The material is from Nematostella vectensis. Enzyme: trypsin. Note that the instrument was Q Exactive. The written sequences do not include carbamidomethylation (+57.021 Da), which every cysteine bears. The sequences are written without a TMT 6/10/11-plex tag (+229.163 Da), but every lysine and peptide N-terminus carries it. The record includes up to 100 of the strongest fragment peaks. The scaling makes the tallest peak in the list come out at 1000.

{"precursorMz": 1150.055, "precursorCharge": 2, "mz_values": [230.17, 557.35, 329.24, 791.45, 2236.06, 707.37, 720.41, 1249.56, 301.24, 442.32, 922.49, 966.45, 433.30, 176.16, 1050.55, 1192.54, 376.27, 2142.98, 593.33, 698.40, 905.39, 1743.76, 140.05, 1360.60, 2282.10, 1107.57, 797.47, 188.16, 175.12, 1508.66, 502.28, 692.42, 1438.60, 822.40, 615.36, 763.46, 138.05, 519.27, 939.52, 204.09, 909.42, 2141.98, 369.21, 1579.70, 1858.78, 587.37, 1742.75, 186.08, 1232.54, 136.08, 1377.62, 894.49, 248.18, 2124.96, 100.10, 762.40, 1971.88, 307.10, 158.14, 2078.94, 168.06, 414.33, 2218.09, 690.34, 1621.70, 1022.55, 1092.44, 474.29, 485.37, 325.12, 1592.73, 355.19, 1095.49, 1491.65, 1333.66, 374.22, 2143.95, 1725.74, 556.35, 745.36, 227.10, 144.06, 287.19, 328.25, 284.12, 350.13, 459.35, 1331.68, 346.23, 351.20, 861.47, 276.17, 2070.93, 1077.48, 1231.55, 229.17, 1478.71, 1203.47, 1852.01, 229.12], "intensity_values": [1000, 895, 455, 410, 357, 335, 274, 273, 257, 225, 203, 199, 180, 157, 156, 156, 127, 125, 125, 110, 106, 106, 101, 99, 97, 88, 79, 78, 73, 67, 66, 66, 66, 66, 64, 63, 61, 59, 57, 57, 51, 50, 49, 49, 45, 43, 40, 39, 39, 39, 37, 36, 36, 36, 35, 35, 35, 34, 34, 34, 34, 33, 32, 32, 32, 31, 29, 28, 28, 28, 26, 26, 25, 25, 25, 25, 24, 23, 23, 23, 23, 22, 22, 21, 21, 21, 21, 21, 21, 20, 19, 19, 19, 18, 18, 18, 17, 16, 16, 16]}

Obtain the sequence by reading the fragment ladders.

Taking the precursor at m/z 1150.055 with its charge of 2+, we get a neutral mass of 2298.095 Da.

y ladder from the C-terminus, baseline water + proton = 19.018:
y1 376.27: +357.25 = K(+229.16)
y2 433.30: +57.03 = G
y3 593.33: +160.03 = C(+57.02)
y4 707.37: +114.04 = N
y5 822.40: +115.03 = D
y6 909.42: +87.02 = S
y7 966.45: +57.03 = G
y8 1095.49: +129.04 = E
y9 1192.54: +97.05 = P
y10 1249.56: +57.02 = G
y11 1377.62: +128.06 = Q
y12 1508.66: +131.04 = M
y13 1579.70: +71.04 = A
y14 1742.75: +163.05 = Y
From the end of the y ladder to the whole peptide (MH+): 556.35 = a gap, not read here

Reading the b ions from the N-terminus, with a proton (1.007) as the start:
b1 329.24: +328.23 = V with the terminal +229.16
b2 442.32: +113.08 = L/I
b3 557.35: +115.03 = D
b4 720.41: +163.06 = Y
b5 791.45: +71.04 = A
b6 922.49: +131.04 = M
b7 1050.55: +128.06 = Q
b8 1107.57: +57.02 = G
b10 1333.66: +226.09 = a mass that would fit E + P
b ion 1592.73: +259.07 = a gap, not read here

Assigned peptide VLDYAMQGPEGSDNCGK, theoretical mass 2298.103 Da. Caveat: nothing in these steps tells L from I.

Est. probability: 0.99
Ion assignments: 230.17 is intact tag; 557.35 is b3; 329.24 is b1; 791.45 is b5; 707.37 is y4; 720.41 is b4; 1249.56 is y10; 301.24 is a1; 442.32 is b2; 922.49 is b6; 966.45 is y7; 433.30 is y2; 1050.55 is b7; 1192.54 is y9; 376.27 is y1; 593.33 is y3; 1360.60 is y11-NH3; 1107.57 is b8; 1508.66 is y12; 692.42 is a4; 822.40 is y5; 763.46 is a5; 909.42 is y6; 1579.70 is y13; 1742.75 is y14; 1232.54 is y10-NH3; 136.08 is Y immonium; 1377.62 is y11; 894.49 is a6; 414.33 is a2; 690.34 is y4-NH3; 1022.55 is a7; 1592.73 is b13; 1095.49 is y8; 1491.65 is y12-NH3; 1333.66 is b10; 1725.74 is y14-NH3; 227.10 is internal PE; 284.12 is internal GPE; 350.13 is internal DYA; 1077.48 is y8-H2O; 1231.55 is y10-H2O; 229.12 is internal LD